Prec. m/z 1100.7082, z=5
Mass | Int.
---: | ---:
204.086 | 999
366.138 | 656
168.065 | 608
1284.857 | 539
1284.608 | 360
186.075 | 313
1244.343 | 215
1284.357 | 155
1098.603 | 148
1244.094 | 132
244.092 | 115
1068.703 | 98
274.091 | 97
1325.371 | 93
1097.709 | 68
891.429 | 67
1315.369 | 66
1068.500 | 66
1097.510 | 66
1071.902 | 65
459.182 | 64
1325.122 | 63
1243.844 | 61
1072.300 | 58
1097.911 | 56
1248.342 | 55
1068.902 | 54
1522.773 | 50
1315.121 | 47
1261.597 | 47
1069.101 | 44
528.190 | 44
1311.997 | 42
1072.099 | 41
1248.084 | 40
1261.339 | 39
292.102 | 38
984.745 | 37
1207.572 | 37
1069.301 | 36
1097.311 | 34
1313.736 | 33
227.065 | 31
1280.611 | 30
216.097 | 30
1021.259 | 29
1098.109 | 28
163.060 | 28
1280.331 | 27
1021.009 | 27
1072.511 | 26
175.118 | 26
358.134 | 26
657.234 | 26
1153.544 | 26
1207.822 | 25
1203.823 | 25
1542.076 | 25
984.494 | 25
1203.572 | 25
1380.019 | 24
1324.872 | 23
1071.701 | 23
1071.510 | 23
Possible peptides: no reliable match
Measured neutral mass: 5498.505 Da

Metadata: Proteolysis: trypsin. The spectra were recorded with HCD fragmentation.